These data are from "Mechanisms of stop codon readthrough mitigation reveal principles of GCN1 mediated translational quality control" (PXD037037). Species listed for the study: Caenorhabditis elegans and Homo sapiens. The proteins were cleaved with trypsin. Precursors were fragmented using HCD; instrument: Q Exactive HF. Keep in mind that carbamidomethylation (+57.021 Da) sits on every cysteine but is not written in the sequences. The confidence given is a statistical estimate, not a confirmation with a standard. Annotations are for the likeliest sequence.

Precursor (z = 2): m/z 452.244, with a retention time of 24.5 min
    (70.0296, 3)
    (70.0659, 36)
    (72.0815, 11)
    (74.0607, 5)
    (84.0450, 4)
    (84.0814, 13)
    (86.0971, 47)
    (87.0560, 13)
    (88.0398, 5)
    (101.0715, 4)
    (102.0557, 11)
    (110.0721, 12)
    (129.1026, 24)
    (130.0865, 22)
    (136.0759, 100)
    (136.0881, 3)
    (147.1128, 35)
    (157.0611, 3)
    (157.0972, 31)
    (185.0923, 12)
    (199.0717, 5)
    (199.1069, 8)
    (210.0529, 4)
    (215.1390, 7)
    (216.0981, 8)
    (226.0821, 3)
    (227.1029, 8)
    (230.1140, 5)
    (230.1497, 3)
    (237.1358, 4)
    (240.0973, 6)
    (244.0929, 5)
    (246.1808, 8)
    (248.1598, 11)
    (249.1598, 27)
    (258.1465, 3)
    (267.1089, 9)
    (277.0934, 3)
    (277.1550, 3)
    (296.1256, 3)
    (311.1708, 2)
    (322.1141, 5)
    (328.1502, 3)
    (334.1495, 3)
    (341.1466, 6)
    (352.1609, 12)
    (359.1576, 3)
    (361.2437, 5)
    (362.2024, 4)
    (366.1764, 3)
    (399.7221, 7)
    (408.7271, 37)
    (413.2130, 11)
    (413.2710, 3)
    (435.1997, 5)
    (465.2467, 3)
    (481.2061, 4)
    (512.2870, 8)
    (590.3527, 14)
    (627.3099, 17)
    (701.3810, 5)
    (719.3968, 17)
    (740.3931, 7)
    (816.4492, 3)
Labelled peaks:
ion	m/z
immonium P	70.0659
immonium T	74.0607
immonium E-H2O	84.0450
immonium K-NH3	84.0814
immonium L/I	86.0971
immonium Q	101.0715
immonium E	102.0557
y1-H2O	129.1026
y1-NH3	130.0865
y1	147.1128
a2	157.0972
b2	185.0923
PE-CO internal	199.1069
LT internal	215.1390
PE internal	227.1029
TQ internal	230.1140
y2-H2O	230.1497
y2	248.1598
b3-H2O	296.1256
PET internal	328.1502
ETQ-H2O internal	341.1466
ETQ internal	359.1576
y3	361.2437
y7-H2O^2	399.7221
y7^2	408.7271
y5	590.3527
y6-H2O	701.3810
y6	719.3968
y7	816.4492
Peptide: SPETQLTK (99%)
Modifications: none; Formula: C38H66N10O15; Theoretical neutral mass: 902.4709 Da; Explained intensity: 55%; Cleavages seen: 6 of 7; Organism: Caenorhabditis elegans; Observed mass: 902.473 Da; Order not shown by the fragments: T4-Q5
Likely co-fragmented peptide: YLDVHEK/2 at m/z 452.23, with b2 277.1550, y3 413.2130, y4 512.2870, y5 627.3099, y6 740.3931